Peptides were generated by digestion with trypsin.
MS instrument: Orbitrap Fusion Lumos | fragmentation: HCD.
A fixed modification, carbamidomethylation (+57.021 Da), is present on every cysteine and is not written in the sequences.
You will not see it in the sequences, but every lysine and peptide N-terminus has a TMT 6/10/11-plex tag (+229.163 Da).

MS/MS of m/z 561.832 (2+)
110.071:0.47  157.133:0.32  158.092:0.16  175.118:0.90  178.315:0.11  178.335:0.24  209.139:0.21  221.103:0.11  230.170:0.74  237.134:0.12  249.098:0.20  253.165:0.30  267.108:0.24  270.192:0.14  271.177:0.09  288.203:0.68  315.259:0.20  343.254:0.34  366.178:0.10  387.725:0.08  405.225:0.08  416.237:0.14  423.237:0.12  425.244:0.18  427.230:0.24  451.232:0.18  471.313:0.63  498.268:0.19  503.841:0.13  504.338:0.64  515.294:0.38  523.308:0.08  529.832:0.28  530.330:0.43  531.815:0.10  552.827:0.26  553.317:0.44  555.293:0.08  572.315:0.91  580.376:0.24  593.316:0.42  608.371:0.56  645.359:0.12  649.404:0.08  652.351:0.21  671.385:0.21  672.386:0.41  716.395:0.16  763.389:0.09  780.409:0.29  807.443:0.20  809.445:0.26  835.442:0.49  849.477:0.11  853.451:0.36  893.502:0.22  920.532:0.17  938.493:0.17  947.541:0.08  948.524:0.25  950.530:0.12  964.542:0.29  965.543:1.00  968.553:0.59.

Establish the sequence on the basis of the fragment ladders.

From precursor m/z 561.832 and charge 2+, the neutral mass comes to 1121.649 Da.

In the y series, reading runs from the C-terminus and begins at water plus a proton (19.018):
y1 175.118: +156.100 = R
y ion 515.294: +340.176 = an unresolved gap
y ion 652.351: +137.057 = H
y ion 780.409: +128.058 = Q
From: last y ion; to: whole peptide (MH+); difference: 342.25 = L/I with the terminal +229.16

In the b series, reading runs from the N-terminus and begins at a proton (1.007):
b1 343.254: +342.247 = L/I with the terminal +229.16
b2 471.313: +128.059 = Q
b3 608.371: +137.058 = H
b ion 849.477: +241.106 = an unresolved gap
Between the last b ion and the whole peptide (MH+ - H2O): 255.17 = a gap, perhaps R + V

Given the precursor mass, the b ion at 849.477 and the y ion at 175.118 break bonds that are 99.07 apart: V

From these steps alone: LQH{241.106}VR. Mass does not tell L from I, so L stands for either.

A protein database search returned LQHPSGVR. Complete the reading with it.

241.106: PSG, 241.106 by calculation
Whole peptide: calculated 1121.651 Da, measured 1121.649.

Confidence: near certain, 99%
Fragment annotation:
175.118 → y1
230.170 → cleaved tag
471.313 → b2
608.371 → b3
110.071 → immonium H
553.317 → parent-NH3++
515.294 → y5
343.254 → b1
780.409 → y7
552.827 → parent-H2O++
580.376 → a3
652.351 → y6
315.259 → a1
498.268 → y5-NH3
425.244 → b6++
158.092 → y1-NH3
416.237 → b6-H2O++
849.477 → b6
763.389 → y7-NH3
387.725 → b5-H2O++